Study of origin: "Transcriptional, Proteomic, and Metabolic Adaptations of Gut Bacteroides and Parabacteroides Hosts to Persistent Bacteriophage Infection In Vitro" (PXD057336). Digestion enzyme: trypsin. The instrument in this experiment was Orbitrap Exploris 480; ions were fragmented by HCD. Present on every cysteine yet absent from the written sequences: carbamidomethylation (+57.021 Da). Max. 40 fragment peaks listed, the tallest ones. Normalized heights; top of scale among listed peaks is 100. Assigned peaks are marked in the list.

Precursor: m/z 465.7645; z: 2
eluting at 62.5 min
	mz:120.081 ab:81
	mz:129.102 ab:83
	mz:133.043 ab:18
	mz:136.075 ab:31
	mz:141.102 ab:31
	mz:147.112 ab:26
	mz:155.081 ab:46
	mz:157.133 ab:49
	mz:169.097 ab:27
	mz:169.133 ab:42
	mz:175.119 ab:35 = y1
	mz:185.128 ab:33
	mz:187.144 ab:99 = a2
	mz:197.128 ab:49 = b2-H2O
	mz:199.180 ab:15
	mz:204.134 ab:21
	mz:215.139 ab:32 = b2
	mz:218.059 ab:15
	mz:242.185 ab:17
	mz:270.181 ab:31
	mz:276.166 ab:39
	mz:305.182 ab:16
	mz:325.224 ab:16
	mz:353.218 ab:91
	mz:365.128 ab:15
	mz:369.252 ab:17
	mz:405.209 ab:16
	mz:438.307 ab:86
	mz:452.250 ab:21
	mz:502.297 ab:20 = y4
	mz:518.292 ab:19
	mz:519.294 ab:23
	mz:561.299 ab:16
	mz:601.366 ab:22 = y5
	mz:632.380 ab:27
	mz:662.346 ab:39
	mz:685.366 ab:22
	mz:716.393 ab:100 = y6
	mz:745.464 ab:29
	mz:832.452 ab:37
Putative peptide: TLDVVLDR
Match confidence: almost certain, 99%
Other possibilities: nothing close
Matched intensity: 25%
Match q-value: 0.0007
Taxon: Bacteroides intestinalis